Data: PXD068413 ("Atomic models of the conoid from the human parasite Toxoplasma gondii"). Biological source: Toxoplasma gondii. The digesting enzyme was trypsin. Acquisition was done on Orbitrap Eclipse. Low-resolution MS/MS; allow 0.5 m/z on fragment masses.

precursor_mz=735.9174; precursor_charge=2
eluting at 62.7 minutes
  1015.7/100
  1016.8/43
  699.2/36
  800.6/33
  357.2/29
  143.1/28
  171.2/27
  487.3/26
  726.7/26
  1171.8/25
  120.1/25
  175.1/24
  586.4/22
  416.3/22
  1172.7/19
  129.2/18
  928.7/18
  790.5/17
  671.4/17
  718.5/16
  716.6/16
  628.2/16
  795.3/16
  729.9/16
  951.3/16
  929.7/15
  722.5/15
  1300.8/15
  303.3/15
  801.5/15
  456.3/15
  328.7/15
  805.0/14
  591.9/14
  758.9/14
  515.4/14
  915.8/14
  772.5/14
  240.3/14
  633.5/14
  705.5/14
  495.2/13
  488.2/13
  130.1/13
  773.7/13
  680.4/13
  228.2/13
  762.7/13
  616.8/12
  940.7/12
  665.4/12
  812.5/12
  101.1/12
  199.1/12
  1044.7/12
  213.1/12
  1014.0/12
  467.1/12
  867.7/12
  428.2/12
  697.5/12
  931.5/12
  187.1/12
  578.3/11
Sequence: AVEGVSQTLVALQR
How sure: very strong, 99%
Modified residues: none | Chemical formula: C63H111N19O21 | Precursor error: +0.0 ppm | Explained intensity: 45% | Cleavages seen: 12 of 13 | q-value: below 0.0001 | Taxon: Toxoplasma gondii | Neutral mass: 1469.820 Da
Peaks accounted for: 1015.7 y9; 1016.8 y9 iso1; 800.6 y7; 357.2 b4; 143.1 a2; 171.2 b2; 487.3 y4; 1171.8 y11; 175.1 y1; 586.4 y5; 416.3 y3; 1172.7 y11 iso1; 928.7 y8; 671.4 b7; 1300.8 y12; 303.3 y2; 801.5 y7 iso1; 456.3 b5; 515.4 a6; 772.5 b8